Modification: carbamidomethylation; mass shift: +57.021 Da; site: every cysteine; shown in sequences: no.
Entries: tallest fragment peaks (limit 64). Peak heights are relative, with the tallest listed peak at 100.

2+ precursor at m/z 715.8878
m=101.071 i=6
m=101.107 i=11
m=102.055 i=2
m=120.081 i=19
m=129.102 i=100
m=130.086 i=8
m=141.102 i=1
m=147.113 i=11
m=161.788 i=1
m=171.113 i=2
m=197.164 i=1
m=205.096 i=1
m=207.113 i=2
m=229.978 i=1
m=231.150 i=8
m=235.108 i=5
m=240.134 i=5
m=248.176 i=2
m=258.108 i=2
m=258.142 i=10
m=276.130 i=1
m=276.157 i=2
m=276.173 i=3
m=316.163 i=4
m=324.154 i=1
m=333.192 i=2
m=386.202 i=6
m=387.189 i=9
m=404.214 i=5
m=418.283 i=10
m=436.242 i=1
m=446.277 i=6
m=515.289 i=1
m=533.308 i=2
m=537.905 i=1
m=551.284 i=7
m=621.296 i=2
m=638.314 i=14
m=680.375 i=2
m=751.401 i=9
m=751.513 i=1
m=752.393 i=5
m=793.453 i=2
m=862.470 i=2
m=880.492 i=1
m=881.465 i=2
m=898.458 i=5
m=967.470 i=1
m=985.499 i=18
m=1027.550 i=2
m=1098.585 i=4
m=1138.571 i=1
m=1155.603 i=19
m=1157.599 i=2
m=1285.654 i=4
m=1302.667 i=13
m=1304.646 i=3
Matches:
#1 KFGISFLSFQEK 0.99
Chemical formula: C69H103N15O18
Precursor mass error: +0.3 ppm
Share of listed intensity explained: 90%
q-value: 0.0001
Stretches of unproven order: none
Peak identities: 129.102 is y1-H2O | 120.081 is immonium F | 1155.603 is b10 | 985.499 is y8 | 638.314 is y5 | 1302.667 is y11 | 147.113 is y1 | 101.107 is a1 | 258.142 is y2-H2O | 418.283 is a4 | 387.189 is y3-NH3 | 751.401 is y6 | 130.086 is y1-NH3 | 551.284 is y4 | 101.071 is immonium Q | 446.277 is b4 | 386.202 is y3-H2O | 404.214 is y3 | 235.108 is internal SF | 898.458 is y7 | 1098.585 is y9 | 316.163 is b3-NH3 | 1285.654 is y11-NH3 | 276.173 is b2 | 258.108 is internal QE | 1027.550 is b9 | 171.113 is internal GI | 248.176 is a2 | 533.308 is b5 | 862.470 is b8-H2O | 276.157 is y2 | 793.453 is b7 | 207.113 is internal SF-CO | 333.192 is b3 | 680.375 is b6 | 102.055 is immonium E | 621.296 is y5-NH3 | 1138.571 is b10-NH3 | 205.096 is internal FG | 967.470 is y8-H2O | 880.492 is b8 | 515.289 is b5-H2O

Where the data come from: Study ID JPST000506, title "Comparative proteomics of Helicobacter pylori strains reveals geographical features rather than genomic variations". Conditions of this sample: organism: Helicobacter pylori. Protease for the digest: trypsin.